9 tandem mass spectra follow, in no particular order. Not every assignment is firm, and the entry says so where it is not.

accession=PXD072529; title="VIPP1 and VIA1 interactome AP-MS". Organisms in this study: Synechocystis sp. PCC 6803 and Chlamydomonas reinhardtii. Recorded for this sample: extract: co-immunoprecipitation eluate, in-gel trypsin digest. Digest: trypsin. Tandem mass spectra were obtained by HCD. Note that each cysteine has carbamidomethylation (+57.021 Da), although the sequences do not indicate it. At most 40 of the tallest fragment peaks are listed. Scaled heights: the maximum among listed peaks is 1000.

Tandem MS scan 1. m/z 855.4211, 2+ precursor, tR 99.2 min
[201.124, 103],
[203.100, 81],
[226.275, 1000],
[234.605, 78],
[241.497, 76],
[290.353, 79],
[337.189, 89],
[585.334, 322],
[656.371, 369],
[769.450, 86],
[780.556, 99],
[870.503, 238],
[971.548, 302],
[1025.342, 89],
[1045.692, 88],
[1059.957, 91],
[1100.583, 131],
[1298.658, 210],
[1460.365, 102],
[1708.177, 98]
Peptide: not identified
Neutral mass: 1708.828 Da

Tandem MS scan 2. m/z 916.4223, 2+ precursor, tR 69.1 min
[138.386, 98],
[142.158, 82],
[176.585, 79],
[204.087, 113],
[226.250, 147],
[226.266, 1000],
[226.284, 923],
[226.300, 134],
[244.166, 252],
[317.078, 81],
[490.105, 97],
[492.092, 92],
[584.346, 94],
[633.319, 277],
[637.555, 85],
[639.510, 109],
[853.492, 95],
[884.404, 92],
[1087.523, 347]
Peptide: [+42.0106]-ATSNGNGTPEVEPYEPK [toss-up]
Neutral mass: 1830.830 Da
Peak assignments: y9 at 1087.523 | y5 at 633.319 | y2 at 244.166

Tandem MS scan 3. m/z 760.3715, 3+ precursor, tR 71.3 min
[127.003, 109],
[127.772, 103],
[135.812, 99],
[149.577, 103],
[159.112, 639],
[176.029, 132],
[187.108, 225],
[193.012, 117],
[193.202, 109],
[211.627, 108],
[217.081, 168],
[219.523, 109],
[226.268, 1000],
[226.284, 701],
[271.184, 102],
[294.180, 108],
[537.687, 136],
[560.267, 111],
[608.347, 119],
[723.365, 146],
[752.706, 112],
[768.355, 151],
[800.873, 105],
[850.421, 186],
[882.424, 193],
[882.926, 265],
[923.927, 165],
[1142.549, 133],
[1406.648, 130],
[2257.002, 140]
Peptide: none found
Neutral mass: 2278.093 Da

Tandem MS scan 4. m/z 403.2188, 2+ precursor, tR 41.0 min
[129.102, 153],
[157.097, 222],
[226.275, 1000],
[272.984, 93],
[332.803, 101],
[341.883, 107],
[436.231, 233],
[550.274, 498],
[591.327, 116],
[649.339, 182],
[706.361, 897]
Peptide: VGAFANAR [likely]
Neutral mass: 804.423 Da
Peak assignments: y7 at 706.361 | b2 at 157.097 | y6 at 649.339 | a2 at 129.102

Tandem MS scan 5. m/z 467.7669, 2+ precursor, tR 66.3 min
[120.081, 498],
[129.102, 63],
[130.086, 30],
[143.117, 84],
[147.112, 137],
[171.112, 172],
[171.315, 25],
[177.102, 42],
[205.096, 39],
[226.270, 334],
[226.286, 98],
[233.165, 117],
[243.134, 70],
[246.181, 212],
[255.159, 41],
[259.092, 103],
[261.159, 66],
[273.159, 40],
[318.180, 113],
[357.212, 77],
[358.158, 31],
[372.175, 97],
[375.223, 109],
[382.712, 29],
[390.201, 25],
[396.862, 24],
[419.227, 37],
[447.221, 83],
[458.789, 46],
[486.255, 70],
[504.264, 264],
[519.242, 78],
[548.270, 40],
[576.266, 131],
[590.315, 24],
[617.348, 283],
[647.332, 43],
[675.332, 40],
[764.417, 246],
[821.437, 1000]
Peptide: LFADEVLK [very likely]
Precursor error: +2.3 ppm
Neutral mass: 933.519 Da
Order not shown by the fragments: A3-D4
Peak assignments: y7 at 821.437 | immonium F at 120.081 | y1 at 147.112 | b5 at 576.266 | a2 at 233.165 | b4 at 447.221 | b2 at 261.159 | y1-H2O at 129.102 | a5 at 548.270 | b6 at 675.332 | a4 at 419.227 | y1-NH3 at 130.086

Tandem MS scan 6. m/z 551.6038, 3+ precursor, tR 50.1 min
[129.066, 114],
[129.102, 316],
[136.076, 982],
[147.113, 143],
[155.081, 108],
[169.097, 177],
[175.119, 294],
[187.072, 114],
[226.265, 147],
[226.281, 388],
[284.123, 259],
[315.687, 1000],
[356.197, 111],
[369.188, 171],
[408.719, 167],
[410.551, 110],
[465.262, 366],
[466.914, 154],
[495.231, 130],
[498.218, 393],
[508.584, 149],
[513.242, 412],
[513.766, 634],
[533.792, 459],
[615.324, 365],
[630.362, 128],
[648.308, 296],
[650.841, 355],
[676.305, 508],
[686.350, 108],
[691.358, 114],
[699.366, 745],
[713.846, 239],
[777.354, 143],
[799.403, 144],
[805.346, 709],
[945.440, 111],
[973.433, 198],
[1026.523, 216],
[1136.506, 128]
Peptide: no reliable match
Neutral mass: 1651.790 Da

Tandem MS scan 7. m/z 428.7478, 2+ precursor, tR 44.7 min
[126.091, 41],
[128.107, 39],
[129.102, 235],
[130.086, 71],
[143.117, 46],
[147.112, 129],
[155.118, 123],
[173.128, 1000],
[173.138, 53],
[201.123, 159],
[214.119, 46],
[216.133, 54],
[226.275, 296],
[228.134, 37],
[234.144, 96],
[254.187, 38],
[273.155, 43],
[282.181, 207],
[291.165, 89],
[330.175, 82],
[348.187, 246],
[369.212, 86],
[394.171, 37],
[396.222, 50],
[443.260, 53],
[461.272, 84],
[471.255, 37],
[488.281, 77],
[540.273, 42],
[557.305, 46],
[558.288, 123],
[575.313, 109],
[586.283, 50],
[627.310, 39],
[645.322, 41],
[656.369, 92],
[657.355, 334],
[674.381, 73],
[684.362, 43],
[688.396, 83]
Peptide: KAAGPDAVK [toss-up]
Neutral mass: 855.481 Da
Peak assignments: y7 at 657.355 | y1-H2O at 129.102 | y1 at 147.112 | y1-NH3 at 130.086 | b6 at 540.273

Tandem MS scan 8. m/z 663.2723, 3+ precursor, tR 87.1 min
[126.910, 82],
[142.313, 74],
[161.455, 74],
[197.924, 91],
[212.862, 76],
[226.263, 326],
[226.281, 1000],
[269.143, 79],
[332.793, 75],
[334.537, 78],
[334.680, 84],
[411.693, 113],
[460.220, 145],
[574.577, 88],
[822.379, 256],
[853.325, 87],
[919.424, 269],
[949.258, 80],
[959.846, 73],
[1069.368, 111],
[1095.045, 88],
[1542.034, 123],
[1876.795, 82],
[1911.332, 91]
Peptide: unidentified
Neutral mass: 1986.795 Da

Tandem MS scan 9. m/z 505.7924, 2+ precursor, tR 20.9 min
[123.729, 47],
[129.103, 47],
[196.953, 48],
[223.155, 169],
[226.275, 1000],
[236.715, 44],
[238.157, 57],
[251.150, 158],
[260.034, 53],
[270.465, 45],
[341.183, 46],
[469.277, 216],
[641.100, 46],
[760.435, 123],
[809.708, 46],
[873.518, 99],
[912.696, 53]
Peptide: HLKYPPAGK [very likely]
Precursor error: -0.6 ppm
Neutral mass: 1009.570 Da
Order not shown by the fragments: K3-Y4, P5-K9
Peak assignments: y5 at 469.277 | a2 at 223.155 | b2 at 251.150 | y7 at 760.435 | y8 at 873.518 | y1-H2O at 129.103